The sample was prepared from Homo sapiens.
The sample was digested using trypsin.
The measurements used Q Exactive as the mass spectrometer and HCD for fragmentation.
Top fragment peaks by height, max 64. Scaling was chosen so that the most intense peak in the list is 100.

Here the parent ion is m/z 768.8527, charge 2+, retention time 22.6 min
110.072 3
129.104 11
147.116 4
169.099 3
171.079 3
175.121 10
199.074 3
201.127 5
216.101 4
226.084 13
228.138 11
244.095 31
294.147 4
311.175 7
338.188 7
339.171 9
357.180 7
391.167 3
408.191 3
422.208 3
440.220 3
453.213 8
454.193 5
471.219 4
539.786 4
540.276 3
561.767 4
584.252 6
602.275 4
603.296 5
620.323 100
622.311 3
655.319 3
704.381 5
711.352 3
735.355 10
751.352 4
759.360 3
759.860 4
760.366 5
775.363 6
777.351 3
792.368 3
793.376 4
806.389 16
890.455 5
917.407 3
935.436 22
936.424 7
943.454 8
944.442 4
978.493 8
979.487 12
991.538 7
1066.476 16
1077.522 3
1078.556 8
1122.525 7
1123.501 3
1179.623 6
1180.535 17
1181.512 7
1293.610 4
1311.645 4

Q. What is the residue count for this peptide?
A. Number of residues: 13.

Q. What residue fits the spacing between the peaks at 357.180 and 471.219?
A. Spacing 114.039 -> asparagine (N), residue mass 114.043.

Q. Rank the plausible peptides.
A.
1. ENLNMEADPGQYR, 0.99

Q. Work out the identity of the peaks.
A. 175.121: y1, 216.101: a2, 226.084: b2-H2O, 228.138: internal NL, 244.095: b2, 338.188: y2, 339.171: b3-H2O, 357.180: b3, 453.213: b4-H2O, 454.193: b4-NH3, 471.219: b4, 584.252: b5-H2O, 602.275: b5, 603.296: y5-NH3, 620.323: y5, 735.355: y6, 806.389: y7, 935.436: y8, 1066.476: y9, 1180.535: y10, 1181.512: b11-H2O, 1293.610: y11

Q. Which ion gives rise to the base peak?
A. The ion y5 accounts for m/z 620.323: the last 5 residues (PGQYR), charge 1+.

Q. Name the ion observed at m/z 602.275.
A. Assignment for m/z 602.275: b5, i.e. the first 5 residues (ENLNM), charge 1+.

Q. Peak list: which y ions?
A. y1, y2, y5, y6, y7, y8, y9, y10 and y11.